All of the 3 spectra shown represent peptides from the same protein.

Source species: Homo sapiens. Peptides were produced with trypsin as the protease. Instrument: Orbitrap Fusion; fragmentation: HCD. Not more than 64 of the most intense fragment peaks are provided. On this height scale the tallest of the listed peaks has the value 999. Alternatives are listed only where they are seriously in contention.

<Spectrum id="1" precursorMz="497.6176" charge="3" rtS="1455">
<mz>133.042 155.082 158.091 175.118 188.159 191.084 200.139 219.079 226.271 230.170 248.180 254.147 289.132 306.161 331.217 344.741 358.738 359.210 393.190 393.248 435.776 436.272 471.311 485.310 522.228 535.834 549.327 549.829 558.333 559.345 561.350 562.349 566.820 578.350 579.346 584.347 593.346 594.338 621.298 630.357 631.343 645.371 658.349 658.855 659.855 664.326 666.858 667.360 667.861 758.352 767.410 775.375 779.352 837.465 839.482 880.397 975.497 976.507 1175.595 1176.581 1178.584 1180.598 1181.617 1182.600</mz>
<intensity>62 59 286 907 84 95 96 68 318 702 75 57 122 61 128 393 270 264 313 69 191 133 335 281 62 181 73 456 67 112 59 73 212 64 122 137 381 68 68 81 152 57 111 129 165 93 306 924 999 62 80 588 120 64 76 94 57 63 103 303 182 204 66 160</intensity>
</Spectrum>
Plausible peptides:
* [TMT6plex]-EK[TMT6plex]PGVESMR [0.99]
Matched peaks: 175.12 [y1], 306.16 [y2], 393.19 [y3], 522.23 [y4], 621.30 [y5], 775.38 [y7], 566.82 [y8^2], 359.21 [b1], 358.74 [b2^2], 435.78 [b4^2], 485.31 [b5^2], 549.83 [b6^2], 593.35 [b7^2], 158.09 [y1-17], 289.13 [y2-17], 758.35 [y7-17], 584.35 [b7-18^2], 331.22 [a1], 254.15 [internal-PGV], 230.17 [intact tag]

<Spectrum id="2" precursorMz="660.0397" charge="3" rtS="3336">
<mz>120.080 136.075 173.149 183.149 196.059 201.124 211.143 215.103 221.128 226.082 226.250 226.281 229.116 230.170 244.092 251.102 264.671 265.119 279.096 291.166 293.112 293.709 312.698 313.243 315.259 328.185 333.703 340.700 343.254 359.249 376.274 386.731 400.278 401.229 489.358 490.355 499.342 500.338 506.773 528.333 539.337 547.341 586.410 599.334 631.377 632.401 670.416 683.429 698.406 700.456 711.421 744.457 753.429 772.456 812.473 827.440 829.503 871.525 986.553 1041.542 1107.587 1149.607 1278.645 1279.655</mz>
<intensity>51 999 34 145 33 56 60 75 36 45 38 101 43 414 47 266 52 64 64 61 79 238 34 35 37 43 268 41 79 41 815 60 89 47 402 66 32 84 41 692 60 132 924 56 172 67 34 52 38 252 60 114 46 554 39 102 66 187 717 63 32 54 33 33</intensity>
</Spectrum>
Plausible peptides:
* [TMT6plex]-LGQMIVDYENPLK[TMT6plex] [0.99]
Matched peaks: 376.27 [y1], 489.36 [y2], 586.41 [y3], 293.71 [y3^2], 700.46 [y4], 829.50 [y5], 1107.59 [y7], 343.25 [b1], 400.28 [b2], 528.33 [b3], 772.46 [b5], 871.53 [b6], 986.55 [b7], 1149.61 [b8], 1278.65 [b9], 359.25 [y1-17], 683.43 [y4-17], 812.47 [y5-17], 315.26 [a1], 500.34 [a3], 744.46 [a5], 183.15 [internal-PL-28], 211.14 [internal-PL], 215.10 [internal-VD], 226.08 [internal-EN-18], 244.09 [internal-EN], 251.10 [internal-DY-28], 265.12 [internal-YE-28], 279.10 [internal-DY], 293.11 [internal-YE], 328.19 [internal-IVD], 136.08 [immonium Y], 230.17 [intact tag], 1279.66 [b9 iso1]

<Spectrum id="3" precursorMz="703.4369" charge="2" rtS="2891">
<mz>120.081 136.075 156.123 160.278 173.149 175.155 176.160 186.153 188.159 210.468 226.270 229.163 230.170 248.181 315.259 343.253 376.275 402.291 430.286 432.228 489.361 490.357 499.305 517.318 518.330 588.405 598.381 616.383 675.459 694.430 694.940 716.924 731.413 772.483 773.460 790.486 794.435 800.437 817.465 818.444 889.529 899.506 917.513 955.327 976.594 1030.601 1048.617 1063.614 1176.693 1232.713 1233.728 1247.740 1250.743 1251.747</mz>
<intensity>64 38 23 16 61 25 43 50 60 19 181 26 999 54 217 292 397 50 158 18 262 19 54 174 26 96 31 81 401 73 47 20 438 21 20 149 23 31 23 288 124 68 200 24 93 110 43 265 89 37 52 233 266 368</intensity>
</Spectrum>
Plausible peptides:
* [TMT6plex]-LSSVDSVLK[TMT6plex] [0.99]
Matched peaks: 376.28 [y1], 489.36 [y2], 675.46 [y4], 790.49 [y5], 976.59 [y7], 1063.61 [y8], 343.25 [b1], 430.29 [b2], 517.32 [b3], 616.38 [b4], 731.41 [b5], 818.44 [b6], 917.51 [b7], 1030.60 [b8], 773.46 [y5-17], 499.31 [b3-18], 598.38 [b4-18], 800.44 [b6-18], 899.51 [b7-18], 315.26 [a1], 402.29 [a2], 694.43 [p-18^2], 230.17 [intact tag]

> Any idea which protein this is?
Nck-associated protein 1 (NCKAP1, Q9Y2A7).

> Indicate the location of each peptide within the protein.
LGQMIVDYENPLK (178-190), EKPGVESMR (658-666), LSSVDSVLK (897-905).

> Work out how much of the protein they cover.
Covered residues: 31/1128 (3%).